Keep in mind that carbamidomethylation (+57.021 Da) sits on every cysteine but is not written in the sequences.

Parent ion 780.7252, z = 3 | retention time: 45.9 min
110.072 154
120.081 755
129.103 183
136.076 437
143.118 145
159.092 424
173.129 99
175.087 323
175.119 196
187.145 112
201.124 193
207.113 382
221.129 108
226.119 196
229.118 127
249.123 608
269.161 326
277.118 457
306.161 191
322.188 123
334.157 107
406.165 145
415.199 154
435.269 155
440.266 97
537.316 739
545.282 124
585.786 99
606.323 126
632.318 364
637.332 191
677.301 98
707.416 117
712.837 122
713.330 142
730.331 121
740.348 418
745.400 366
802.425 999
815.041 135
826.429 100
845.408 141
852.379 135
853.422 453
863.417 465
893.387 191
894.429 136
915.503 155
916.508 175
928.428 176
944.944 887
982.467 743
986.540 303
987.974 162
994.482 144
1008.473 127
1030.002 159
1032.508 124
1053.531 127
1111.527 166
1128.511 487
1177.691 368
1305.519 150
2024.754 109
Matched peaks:
ion	m/z
y1	175.119
y4	545.282
y5	632.318
y6	745.400
y7	802.425
y8	915.503
y9	986.540
y11(2+)	606.323
b9	1128.511
b12(2+)	712.837
b15-18(2+)	845.408
a2	207.113
imm. F	120.081
imm. Y	136.076
imm. W	159.092
y8 13C	916.508
Suggested sequence: SFSNYRPFEPQALGLSPSWR picked at isotope +1
Confidence: probable, 90%
Modified residues: none | Backbone bonds with an ion: 8 of 19 | Protein match: Selenide, water dikinase 2 (SEPHS2, Q99611) | Observed mass: 2339.154 Da (M+1 peak) | Stretches of unproven order: S1-E9, P10-Q11, P17-W19

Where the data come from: The sample comes from Homo sapiens. Digestion protease: trypsin. Fragmentation was done with HCD.